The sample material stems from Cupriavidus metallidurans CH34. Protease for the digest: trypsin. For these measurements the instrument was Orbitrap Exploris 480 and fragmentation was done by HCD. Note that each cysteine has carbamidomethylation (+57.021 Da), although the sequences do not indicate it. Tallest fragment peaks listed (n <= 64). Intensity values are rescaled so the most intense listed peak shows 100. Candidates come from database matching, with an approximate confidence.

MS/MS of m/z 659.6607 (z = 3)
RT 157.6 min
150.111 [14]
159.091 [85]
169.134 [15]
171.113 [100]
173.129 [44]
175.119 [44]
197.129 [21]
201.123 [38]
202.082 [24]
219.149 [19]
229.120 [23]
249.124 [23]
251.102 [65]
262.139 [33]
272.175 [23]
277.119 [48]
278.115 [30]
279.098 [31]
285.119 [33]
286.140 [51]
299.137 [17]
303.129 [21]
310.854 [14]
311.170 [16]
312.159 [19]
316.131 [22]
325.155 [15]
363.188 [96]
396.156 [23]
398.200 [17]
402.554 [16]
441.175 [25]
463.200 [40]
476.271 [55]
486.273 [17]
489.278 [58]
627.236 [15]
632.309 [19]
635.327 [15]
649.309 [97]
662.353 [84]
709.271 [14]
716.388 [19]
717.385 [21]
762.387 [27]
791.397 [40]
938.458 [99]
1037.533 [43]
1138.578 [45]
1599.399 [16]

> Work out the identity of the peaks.
mz,ion
159.091,imm W
171.113,b2
173.129,TV-CO internal
201.123,TV internal
229.120,LD internal
249.124,FE-CO internal
251.102,DY-CO internal
262.139,y2
277.119,FE internal
278.115,YN internal
279.098,DY internal
286.140,b3
316.131,EW internal
363.188,y3
441.175,YYN internal
463.200,FEW internal
476.271,y4
662.353,y5
791.397,y6
938.458,y7
1037.533,y8
1138.578,y9

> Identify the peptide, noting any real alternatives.
GLDYYNLTVFEWITDK
How sure: confident

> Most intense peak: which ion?
m/z 171.113 is assigned as b2, that is, the first 2 residues (GL), charge 1+.

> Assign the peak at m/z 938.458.
m/z 938.458 represents y7, namely the last 7 residues (FEWITDK), charge 1+.